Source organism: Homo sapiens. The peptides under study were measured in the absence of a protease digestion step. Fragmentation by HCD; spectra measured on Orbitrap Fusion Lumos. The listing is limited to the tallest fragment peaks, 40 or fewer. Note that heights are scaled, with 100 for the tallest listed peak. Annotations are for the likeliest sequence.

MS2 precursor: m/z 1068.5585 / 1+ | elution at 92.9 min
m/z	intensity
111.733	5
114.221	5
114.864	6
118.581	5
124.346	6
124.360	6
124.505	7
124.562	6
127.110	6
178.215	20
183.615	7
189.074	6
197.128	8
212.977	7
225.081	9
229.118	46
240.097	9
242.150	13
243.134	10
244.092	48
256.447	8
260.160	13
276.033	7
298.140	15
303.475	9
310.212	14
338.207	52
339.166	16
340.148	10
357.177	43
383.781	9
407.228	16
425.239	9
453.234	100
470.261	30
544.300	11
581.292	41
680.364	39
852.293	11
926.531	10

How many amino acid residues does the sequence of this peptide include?
Residue count: 9.

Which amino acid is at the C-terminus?
L/I = leucine or isoleucine.

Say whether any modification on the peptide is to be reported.
Yes, report cyclisation to pyroglutamate on the N-terminus.

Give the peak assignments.
260.160 y2, 338.207 b3, 453.234 b4, 581.292 b5, 680.364 b6, 242.150 y2-H2O, 470.261 y4-H2O, 197.128 a2, 310.212 a3, 425.239 a4, 229.118 internal LD, 244.092 internal DQ, 357.177 internal LDQ

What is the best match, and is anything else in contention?
(pyro)-QLLDQVEQI
Estimated confidence: confident